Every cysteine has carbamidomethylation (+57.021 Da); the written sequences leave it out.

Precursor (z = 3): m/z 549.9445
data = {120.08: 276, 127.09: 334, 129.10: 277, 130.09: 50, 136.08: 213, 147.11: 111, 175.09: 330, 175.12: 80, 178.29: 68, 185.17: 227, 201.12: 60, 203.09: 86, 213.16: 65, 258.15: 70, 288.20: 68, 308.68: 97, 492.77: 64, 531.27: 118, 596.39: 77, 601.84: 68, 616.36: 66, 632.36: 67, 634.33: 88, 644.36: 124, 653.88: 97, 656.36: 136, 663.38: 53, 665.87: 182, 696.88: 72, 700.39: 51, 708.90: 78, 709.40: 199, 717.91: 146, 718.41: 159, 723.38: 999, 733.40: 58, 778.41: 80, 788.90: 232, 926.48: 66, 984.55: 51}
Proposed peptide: AMDQARELVNMLEK (0.99)
Mods: none | Theoretical neutral mass: 1646.8120 Da | Precursor mass error: -0.2 ppm | Intensity explained: 44% | Bond coverage: 7 of 13 | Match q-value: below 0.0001 | Species: Mus musculus | Order not fixed by the main ion series: A5-L8, N10-E13
Peak labels:
129.10 y1-H2O
130.09 y1-NH3
147.11 y1
175.09 a2
203.09 b2
258.15 y2-H2O
601.84 y10++
634.33 y5
665.87 y11++
723.38 y12++
733.40 y6
788.90 y13++

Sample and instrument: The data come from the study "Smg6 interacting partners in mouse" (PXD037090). The sample originates from Mus musculus. Sample conditions: material: chromatoid body from testis; genotype: control (Smg6 floxed, Ngn3-Cre negative); extract: DDX4 immunoprecipitation (chromatoid body isolation). Protein cleavage by trypsin. The mass spectrometer used was LTQ Orbitrap Elite, with HCD as the fragmentation method.